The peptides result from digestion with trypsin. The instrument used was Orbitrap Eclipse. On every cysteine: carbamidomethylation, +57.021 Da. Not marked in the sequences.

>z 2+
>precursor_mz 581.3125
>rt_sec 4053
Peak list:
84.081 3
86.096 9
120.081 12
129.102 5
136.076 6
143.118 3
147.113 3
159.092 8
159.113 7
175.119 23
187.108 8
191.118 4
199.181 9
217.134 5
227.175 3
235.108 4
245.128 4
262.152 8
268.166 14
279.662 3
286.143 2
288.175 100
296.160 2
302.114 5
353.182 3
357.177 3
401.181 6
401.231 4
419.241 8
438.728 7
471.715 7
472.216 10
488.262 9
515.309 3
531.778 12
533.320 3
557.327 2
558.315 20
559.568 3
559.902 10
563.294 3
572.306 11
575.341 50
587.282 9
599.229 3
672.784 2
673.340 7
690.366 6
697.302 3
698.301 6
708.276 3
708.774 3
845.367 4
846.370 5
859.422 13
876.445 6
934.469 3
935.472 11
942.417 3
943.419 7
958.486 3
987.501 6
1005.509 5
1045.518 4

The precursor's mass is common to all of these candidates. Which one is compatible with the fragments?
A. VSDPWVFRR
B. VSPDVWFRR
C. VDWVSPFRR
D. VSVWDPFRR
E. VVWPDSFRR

The peptide is VSVWDPFRR (D). Compare the matched b and y ions: 5 for A, 5 for B, 7 for C, 11 for D and 3 for E.

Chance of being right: 99%
Ion assignments: imm F 120.081; imm W 159.092; a2 159.113; y1 175.119; b2 187.108; internal PF-CO 217.134; internal PF 245.128; b3-H2O 268.166; y4-NH3++ 279.662; y4++ 288.175; internal WD 302.114; internal VWD 401.181; internal PFR 401.231; y6++ 438.728; y7++ 488.262; y8++ 531.778; y4-H2O 557.327; y4-NH3 558.315; precursor-H2O++ 572.306; y4 575.341; b5 587.282; y5-NH3 673.340; y5 690.366; y6-NH3 859.422; y6 876.445; y7-NH3 958.486; b8 987.501; y8-NH3 1045.518